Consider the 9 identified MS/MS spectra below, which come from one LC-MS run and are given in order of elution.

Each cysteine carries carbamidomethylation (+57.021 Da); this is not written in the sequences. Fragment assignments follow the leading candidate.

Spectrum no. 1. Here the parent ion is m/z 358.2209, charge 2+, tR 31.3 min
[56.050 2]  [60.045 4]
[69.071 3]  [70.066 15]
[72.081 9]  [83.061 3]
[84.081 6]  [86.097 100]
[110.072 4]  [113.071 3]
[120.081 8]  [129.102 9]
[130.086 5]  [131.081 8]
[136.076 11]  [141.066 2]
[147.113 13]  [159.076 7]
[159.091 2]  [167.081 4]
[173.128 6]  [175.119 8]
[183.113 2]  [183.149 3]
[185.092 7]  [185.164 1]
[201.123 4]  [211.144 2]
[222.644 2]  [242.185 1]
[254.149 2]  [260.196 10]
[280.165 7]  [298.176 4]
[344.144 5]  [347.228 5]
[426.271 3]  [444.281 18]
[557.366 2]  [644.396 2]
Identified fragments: 60.045: immonium S | 70.066: immonium P | 84.081: immonium K-NH3 | 86.097: immonium L/I | 129.102: y1-H2O+ | 130.086: y1-NH3+ | 131.081: a2+ | 141.066: b2-H2O+ | 147.113: y1+ | 159.076: b2+ | 167.081: internal PS-H2O | 173.128: internal SL-CO | 183.113: internal SL-H2O | 183.149: internal LP-CO | 185.092: internal PS | 201.123: internal SL | 211.144: internal LP | 222.644: y4++ | 242.185: y2-H2O+ | 254.149: b3-H2O+ | 260.196: y2+ | 280.165: internal SLP-H2O | 298.176: internal SLP | 347.228: y3+ | 426.271: y4-H2O+ | 444.281: y4+ | 557.366: y5+ | 644.396: y6+
Match: ASLPSIK
Conf.: 99%
Bond coverage: 6 of 6; Order not shown by the fragments: none

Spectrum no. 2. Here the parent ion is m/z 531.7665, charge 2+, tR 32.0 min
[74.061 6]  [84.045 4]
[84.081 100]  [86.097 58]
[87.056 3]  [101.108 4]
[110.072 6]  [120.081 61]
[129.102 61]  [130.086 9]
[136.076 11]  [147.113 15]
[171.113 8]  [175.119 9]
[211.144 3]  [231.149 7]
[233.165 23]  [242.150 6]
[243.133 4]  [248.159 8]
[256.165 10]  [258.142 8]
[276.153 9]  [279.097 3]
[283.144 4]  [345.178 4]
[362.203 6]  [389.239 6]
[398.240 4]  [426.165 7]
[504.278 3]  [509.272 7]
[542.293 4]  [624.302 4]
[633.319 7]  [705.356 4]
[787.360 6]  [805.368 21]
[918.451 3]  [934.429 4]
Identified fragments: 74.061: immonium T | 84.081: immonium K-NH3 | 87.056: immonium N | 101.108: a1+ | 120.081: immonium F | 129.102: y1-H2O+ | 130.086: y1-NH3+ | 136.076: immonium Y | 147.113: y1+ | 248.159: y2+ | 345.178: y3-NH3+ | 362.203: y3+ | 426.165: internal FYD | 509.272: y4+ | 624.302: y5+ | 787.360: y6+ | 934.429: y7+
Match: KFYDFNTK
Conf.: 99%
Bond coverage: 7 of 7; Order not shown by the fragments: none

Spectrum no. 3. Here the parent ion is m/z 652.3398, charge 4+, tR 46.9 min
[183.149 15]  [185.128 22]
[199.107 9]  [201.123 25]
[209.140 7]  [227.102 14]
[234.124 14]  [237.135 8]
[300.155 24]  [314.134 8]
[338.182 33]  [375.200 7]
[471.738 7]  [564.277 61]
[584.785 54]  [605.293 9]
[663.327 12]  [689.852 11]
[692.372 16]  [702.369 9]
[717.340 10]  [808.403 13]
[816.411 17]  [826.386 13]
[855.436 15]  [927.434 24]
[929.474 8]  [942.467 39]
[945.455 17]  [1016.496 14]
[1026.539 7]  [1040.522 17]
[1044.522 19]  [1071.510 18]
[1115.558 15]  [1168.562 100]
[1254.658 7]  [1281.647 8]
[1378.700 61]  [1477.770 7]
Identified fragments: 185.128: b2+ | 199.107: internal PE-CO | 209.140: internal HV-CO | 227.102: internal PE | 237.135: internal HV | 300.155: b3+ | 314.134: internal PES | 338.182: y2+ | 471.738: y7++ | 564.277: y4+ | 584.785: y9++ | 605.293: internal PESYK | 689.852: y11++ | 692.372: y5+ | 855.436: y6+ | 942.467: y7+ | 1071.510: y8+ | 1168.562: y9+ | 1281.647: y10+ | 1378.700: y11+ | 1477.770: y12+
Match: IADINSQLHHVPLPESYKPEYR
Conf.: 99%
Bond coverage: 12 of 21; Order not shown by the fragments: I1-A2, I4-H10, P19-E20, Y21-R22

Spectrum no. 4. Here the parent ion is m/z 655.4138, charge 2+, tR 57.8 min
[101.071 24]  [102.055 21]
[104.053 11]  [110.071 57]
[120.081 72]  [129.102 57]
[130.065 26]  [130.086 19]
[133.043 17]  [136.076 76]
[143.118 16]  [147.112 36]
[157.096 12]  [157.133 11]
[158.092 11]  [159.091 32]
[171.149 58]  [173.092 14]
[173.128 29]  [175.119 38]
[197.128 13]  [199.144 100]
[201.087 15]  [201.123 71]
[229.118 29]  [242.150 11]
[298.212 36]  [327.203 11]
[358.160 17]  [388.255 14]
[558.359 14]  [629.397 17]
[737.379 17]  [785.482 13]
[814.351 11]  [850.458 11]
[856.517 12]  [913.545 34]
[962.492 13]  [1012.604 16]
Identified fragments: 129.102: y1-H2O+ | 130.086: y1-NH3+ | 147.112: y1+ | 171.149: a2+ | 199.144: b2+ | 201.123: y2-NH3+ | 242.150: internal AGL | 298.212: b3+ | 327.203: internal VVGA | 388.255: y4+ | 558.359: y6+ | 629.397: y7+ | 785.482: y9+ | 856.517: y10+ | 913.545: y11+ | 1012.604: y12+
Match: VVVVGAGVAGLVAAK
Conf.: 99%
Bond coverage: 9 of 14; Order not shown by the fragments: G7-V8, G10-L11, V12-A14

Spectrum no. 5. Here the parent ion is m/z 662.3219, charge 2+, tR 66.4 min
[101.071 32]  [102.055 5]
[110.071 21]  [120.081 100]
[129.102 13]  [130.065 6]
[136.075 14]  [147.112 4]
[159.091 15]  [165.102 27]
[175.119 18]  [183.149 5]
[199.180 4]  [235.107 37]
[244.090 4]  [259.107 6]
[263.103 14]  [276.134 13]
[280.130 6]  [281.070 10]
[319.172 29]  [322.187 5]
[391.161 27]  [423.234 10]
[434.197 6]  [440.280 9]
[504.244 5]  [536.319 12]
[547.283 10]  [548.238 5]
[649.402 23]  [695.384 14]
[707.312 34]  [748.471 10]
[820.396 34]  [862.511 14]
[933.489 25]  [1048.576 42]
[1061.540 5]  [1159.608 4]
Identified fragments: 101.071: immonium Q | 120.081: immonium F | 175.119: y1+ | 235.107: a2+ | 263.103: b2+ | 319.172: y3+ | 391.161: b3+ | 434.197: y4+ | 504.244: b4+ | 547.283: y5+ | 707.312: y6+ | 820.396: y7+ | 933.489: y8+ | 1061.540: y9+
Match: DFQLLCLDGSR
Conf.: 99%
Bond coverage: 8 of 10; Order not shown by the fragments: D1-F2, G9-S10
Probable co-eluting peptide: FQDANVLLTFR, charge 2, m/z 662.36; its peaks: 276.134: b2+ | 322.187: y2+ | 423.234: y3+ | 536.319: y4+ | 649.402: y5+ | 748.471: y6+ | 862.511: y7+ | 1048.576: y9+

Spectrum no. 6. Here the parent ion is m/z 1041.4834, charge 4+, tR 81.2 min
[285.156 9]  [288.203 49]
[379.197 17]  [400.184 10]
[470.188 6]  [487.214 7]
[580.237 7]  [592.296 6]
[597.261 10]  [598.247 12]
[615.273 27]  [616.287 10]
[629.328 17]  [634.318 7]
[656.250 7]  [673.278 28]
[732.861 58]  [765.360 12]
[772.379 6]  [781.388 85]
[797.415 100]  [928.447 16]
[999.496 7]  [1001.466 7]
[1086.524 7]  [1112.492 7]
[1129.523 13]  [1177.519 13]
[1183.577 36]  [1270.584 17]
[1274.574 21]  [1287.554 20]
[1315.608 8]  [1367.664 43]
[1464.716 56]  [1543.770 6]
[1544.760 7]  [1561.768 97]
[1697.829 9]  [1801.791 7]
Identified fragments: 285.156: b3+ | 288.203: y2+ | 379.197: internal PPPS | 400.184: b4+ | 470.188: b5-NH3+ | 487.214: b5+ | 592.296: y11++ | 597.261: b6-H2O+ | 598.247: b6-NH3+ | 615.273: b6+ | 629.328: y5+ | 732.861: y14++ | 772.379: y15-H2O++ | 781.388: y15++ | 797.415: y7+ | 928.447: y8+ | 999.496: y9+ | 1086.524: y10+ | 1183.577: y11+ | 1287.554: b13+ | 1367.664: y13+ | 1464.716: y14+ | 1543.770: y15-H2O+ | 1561.768: y15+
Match: ANVDSQPSDSTANPWSSAGSTLNQWPPPSPSAMPAPEDLR
Conf.: 90%
Bond coverage: 15 of 39; Order not shown by the fragments: A1-V3, P7-N13, P14-W25, P28-S29, P34-A35, P36-D38, L39-R40

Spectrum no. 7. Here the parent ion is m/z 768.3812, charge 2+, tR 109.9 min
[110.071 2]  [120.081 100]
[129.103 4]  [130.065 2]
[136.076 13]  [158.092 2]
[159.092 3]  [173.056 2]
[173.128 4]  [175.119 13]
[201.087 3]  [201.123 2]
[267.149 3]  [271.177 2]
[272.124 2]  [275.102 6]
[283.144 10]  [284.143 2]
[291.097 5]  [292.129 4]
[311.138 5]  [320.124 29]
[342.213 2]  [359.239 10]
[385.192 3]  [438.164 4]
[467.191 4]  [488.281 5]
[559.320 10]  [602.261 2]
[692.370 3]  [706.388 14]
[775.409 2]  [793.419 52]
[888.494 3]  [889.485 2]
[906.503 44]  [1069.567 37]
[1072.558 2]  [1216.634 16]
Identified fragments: 120.081: immonium F | 136.076: immonium Y | 158.092: y1-NH3+ | 173.056: b2+ | 173.128: internal LS-CO | 175.119: y1+ | 201.087: internal AE | 201.123: internal LS | 271.177: y2-NH3+ | 272.124: internal AEA | 283.144: internal FY-CO | 292.129: a3+ | 311.138: internal FY | 320.124: b3+ | 342.213: y3-NH3+ | 359.239: y3+ | 467.191: b4+ | 488.281: y4+ | 559.320: y5+ | 706.388: y6+ | 775.409: y7-H2O+ | 793.419: y7+ | 888.494: y8-H2O+ | 889.485: y8-NH3+ | 906.503: y8+ | 1069.567: y9+ | 1216.634: y10+
Match: DGFFYLSFAEALR
Conf.: 99%
Bond coverage: 10 of 12; Order not shown by the fragments: D1-G2, A11-L12

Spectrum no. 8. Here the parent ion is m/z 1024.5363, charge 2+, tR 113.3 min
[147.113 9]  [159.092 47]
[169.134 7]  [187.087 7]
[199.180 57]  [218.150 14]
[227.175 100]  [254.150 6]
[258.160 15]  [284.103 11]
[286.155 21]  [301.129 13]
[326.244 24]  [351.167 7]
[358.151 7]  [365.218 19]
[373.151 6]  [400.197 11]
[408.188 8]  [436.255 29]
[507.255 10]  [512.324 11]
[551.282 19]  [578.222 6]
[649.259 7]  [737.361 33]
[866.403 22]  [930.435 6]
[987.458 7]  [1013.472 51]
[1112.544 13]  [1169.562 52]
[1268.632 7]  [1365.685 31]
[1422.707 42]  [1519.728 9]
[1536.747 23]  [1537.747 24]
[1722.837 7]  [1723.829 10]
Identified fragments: 147.113: y1+ | 159.092: immonium W | 199.180: a2+ | 218.150: y2+ | 227.175: b2+ | 254.150: internal GPV | 258.160: internal VW-CO | 286.155: internal VW | 301.129: internal WN | 326.244: b3+ | 358.151: internal WNG | 365.218: y3+ | 373.151: internal WDA | 400.197: internal VWN | 436.255: y4+ | 512.324: b4+ | 551.282: y5+ | 578.222: internal FEWD | 737.361: y6+ | 866.403: y7+ | 1013.472: y8+ | 1112.544: y9+ | 1169.562: y10+ | 1268.632: y11+ | 1365.685: y12+ | 1422.707: y13+ | 1519.728: y14-NH3+ | 1536.747: y14+ | 1537.747: y14+ iso1 | 1722.837: y15+ | 1723.829: y15+ iso1
Match: LIVWNGPVGVFEWDAFAK
Conf.: 99%
Bond coverage: 16 of 17; Order not shown by the fragments: none

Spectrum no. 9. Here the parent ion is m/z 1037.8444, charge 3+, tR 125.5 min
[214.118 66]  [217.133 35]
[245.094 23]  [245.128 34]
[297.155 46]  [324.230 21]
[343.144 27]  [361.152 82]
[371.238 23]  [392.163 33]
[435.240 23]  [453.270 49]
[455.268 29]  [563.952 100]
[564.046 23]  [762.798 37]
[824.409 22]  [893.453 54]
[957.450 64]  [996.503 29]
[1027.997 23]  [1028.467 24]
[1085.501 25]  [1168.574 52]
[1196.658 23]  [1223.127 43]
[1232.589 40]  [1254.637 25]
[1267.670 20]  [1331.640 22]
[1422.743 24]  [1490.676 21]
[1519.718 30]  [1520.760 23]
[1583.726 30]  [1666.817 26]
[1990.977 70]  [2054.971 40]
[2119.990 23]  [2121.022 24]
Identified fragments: 214.118: b2+ | 297.155: b3-CH4SO+ | 324.230: internal PLL | 343.144: b3-H2O+ | 361.152: b3+ | 371.238: y3-CH4SO+ | 392.163: internal M(ox)PF | 435.240: y3+ | 453.270: internal PLLE | 824.409: b14-H2O++ | 893.453: y7-CH4SO+ | 957.450: y7+ | 1027.997: y16++ | 1085.501: y8+ | 1168.574: y9-CH4SO+ | 1232.589: y9+ | 1267.670: b11+ | 1331.640: y10+ | 1519.718: y12-CH4SO+ | 1583.726: y12+ | 1990.977: y16-CH4SO+ | 2054.971: y16+
Match: NVM(ox)PFPLLEPLNFHDVFQPFYDM(ox)IR
Conf.: 90%
Bond coverage: 10 of 24; Order not shown by the fragments: N1-V2, P4-E9, P10-L11, N12-F13, H14-D15, P19-D22, M23-R25

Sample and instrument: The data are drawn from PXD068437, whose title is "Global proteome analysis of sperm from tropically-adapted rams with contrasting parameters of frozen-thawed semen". This sample is of Ovis aries origin. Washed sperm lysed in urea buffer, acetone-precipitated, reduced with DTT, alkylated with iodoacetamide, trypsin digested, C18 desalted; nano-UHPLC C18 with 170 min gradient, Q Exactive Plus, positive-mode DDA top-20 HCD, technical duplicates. Sample details: strain: hair sheep. Digested with trypsin. Acquired on Q Exactive Plus.